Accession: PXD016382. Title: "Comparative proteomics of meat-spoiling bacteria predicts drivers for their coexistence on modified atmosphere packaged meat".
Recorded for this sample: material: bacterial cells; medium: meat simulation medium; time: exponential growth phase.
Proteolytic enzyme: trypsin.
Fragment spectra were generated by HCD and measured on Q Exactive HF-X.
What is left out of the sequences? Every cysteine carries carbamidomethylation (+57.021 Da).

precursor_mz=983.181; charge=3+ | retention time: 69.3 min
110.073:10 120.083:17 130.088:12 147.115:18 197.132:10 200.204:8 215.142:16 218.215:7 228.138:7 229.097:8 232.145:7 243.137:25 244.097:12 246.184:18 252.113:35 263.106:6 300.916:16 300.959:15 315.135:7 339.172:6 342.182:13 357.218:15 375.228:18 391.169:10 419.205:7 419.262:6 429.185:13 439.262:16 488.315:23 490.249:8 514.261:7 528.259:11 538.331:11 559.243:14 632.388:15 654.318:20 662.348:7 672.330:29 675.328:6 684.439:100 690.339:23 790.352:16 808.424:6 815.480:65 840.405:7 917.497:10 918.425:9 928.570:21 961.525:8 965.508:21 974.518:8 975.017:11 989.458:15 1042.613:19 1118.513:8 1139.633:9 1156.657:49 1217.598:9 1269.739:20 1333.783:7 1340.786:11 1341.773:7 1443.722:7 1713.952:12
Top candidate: IESTTGTPAMEVFDQAINNIMPVLEVK
Posterior probability: 0.99
Elemental formula: C129H211N31O43S2 | Theoretical neutral mass: 2946.4718 Da | Protein match: Small ribosomal subunit protein uS7 (rpsG, A0A1D2LJ94) | Protein positions: 50-76 | Stretches of unproven order: I1-E2, S3-T7, P8-M10, F13-Q15, P22-V23
Fragment assignments: 684.439 y6; 815.480 y7; 1156.657 y10; 672.330 b7-H2O; 243.137 b2; 488.315 y4; 690.339 b7; 928.570 y8; 1269.739 y11; 1042.613 y9; 246.184 y2; 147.115 y1; 375.228 y3; 120.083 immonium F; 439.262 int PVLE; 215.142 a2; 989.458 b10; 357.218 y3-H2O; 342.182 int INN; 429.185 int PAME; 244.097 int DQ; 130.088 y1-NH3; 538.331 int PVLEV; 1340.786 y12; 528.259 int PAMEV; 391.169 int FDQ; 197.132 int PV; 1139.633 y10-NH3; 1217.598 b12; 229.097 int NN; 1118.513 b11; 228.138 int IN; 662.348 a7; 514.261 b5-H2O; 315.135 int DQA; 675.328 int PAMEVF; 263.106 int FD